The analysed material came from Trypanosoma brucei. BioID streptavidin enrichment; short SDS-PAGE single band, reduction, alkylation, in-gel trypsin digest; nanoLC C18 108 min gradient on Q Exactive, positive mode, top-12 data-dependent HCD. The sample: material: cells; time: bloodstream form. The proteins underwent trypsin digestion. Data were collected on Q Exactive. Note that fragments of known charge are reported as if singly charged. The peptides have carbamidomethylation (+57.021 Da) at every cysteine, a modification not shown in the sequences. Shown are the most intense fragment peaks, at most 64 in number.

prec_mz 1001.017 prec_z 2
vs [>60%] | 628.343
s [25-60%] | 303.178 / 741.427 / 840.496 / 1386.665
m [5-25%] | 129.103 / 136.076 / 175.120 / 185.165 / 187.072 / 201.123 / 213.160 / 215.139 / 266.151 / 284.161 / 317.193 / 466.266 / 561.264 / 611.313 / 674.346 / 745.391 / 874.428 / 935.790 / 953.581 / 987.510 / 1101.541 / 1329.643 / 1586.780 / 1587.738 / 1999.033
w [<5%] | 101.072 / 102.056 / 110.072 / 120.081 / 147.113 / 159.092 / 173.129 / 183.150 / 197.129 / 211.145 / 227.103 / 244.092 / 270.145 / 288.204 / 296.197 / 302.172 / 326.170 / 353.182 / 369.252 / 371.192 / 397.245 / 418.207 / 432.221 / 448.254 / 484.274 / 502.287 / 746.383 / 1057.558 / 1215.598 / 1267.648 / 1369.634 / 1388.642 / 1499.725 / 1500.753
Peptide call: LTSLSIGNNNIEALEDAAR
Match confidence: 99%
Mods: none | Molecular formula: C83H141N25O32 | Monoisotopic mass: 2000.0174 Da | Matched intensity: 31% | Bond coverage: 15 of 18 | From protein: Dynein regulatory complex subunit 3 (Tb06.30P15.410, Q586H5) | Order not shown by the fragments: L1-T2
Interpreted peaks: imm. E (102.056); y_1 (175.120); b_2-H2O (197.129); b_2 (215.139); b_3-H2O (284.161); b_3 (302.172); y_3 (317.193); b_4-H2O (397.245); y_4 (432.221); b_5-H2O (484.274); b_5 (502.287); y_5 (561.264); y_6 (674.346); y_7 (745.391); y_8 (874.428); y_9 (987.510); y_11 (1215.598); y_12 (1329.643); y_13-NH3 (1369.634); y_13 (1386.665); y_15 (1586.780)